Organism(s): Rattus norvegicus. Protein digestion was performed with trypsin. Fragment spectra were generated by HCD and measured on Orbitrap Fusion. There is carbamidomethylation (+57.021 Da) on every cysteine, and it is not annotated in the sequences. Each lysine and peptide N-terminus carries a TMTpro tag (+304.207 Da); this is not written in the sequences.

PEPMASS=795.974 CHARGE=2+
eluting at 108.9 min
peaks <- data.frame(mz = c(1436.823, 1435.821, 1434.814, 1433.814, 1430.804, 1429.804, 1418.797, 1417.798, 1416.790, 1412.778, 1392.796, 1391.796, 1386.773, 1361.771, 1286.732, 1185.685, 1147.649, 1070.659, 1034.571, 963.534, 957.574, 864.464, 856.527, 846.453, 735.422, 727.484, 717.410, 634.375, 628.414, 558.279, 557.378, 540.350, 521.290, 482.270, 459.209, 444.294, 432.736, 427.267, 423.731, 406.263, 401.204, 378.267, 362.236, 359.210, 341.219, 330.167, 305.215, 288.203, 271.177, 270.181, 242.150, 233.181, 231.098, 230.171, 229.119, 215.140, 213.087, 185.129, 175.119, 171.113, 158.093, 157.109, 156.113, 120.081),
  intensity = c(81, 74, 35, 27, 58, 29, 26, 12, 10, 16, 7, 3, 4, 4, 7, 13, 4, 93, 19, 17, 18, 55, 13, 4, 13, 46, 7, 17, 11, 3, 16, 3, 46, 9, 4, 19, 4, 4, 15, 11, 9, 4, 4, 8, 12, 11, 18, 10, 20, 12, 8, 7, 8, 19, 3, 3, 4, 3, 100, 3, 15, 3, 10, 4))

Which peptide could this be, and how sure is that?
TDITEVALGVLR
Est. probability: 99%

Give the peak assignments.
157.109 y(1)-H2O, 158.093 y(1)-NH3, 171.113 int. VA, 175.119 y(1), 185.129 int. AL, 213.087 int. TE-H2O, 215.140 int. IT, 229.119 int. DI, 231.098 int. TE, 242.150 int. ALG, 270.181 int. LGV, 271.177 y(2)-NH3, 288.203 y(2), 305.215 whole tag, 330.167 int. DIT, 341.219 int. VALG, 378.267 a(1), 401.204 int. TEVA, 406.263 b(1), 427.267 y(4)-NH3, 444.294 y(4), 459.209 int. DITE, 521.290 b(2), 540.350 y(5)-NH3, 557.378 y(5), 628.414 y(6), 634.375 b(3), 717.410 b(4)-H2O, 727.484 y(7), 735.422 b(4), 846.453 b(5)-H2O, 856.527 y(8), 864.464 b(5), 957.574 y(9), 963.534 b(6), 1034.571 b(7), 1070.659 y(10), 1147.649 b(8), 1185.685 y(11)

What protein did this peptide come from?
NADPH:adrenodoxin oxidoreductase, mitochondrial (Fdxr, P56522), residues 208 to 219.

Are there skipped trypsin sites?
None present.

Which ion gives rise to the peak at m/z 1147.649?
The signal at m/z 1147.649 is annotated b(8): the first 8 residues (TDITEVAL), charge 1+.

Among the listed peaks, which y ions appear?
y1, y2, y4, y5, y6, y7, y8, y9, y10 and y11.